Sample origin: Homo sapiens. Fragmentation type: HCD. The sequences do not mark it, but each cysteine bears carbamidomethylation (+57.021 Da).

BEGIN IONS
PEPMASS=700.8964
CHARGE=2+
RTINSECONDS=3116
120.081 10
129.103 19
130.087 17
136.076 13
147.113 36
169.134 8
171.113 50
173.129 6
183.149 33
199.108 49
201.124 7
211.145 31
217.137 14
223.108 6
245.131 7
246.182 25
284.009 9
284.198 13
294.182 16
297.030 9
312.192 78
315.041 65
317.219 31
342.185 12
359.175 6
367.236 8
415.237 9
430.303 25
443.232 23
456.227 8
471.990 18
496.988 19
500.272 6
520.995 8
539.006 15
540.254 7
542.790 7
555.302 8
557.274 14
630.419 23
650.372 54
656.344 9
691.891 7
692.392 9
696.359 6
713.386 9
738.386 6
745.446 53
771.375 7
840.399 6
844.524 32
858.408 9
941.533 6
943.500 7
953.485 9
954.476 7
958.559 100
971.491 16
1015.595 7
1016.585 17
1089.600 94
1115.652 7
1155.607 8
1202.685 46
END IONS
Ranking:
1. TPLMNVDSILAVK 99%
Elemental formula: C62H109N15O19S | Theoretical neutral mass: 1399.7745 Da | Explained intensity: 79% | From protein: Interferon alpha-21 (IFNA21, P01568) | Residues whose order the peaks leave open: none
Fragment matches: 147.113 (y1), 246.182 (y2), 317.219 (y3), 430.303 (y4), 630.419 (y6), 745.446 (y7), 844.524 (y8), 958.559 (y9), 1089.600 (y10), 1202.685 (y11), 650.372 (y12^2), 199.108 (b2), 312.192 (b3), 443.232 (b4), 557.274 (b5), 656.344 (b6), 771.375 (b7), 858.408 (b8), 971.491 (b9), 1155.607 (b11), 129.103 (y1-H2O), 130.087 (y1-NH3), 941.533 (y9-NH3), 294.182 (b3-H2O), 540.254 (b5-NH3), 840.399 (b8-H2O), 953.485 (b9-H2O), 171.113 (a2), 284.198 (a3), 415.237 (a4), 691.891 (precursor-H2O^2), 173.129 (SI-CO internal), 183.149 (PL-CO internal), 201.124 (SI internal), 211.145 (PL internal), 217.137 (LM-CO internal), 245.131 (LM internal), 342.185 (PLM internal), 359.175 (LMN internal), 456.227 (PLMN internal), 692.392 (precursor-H2O^2 M+1)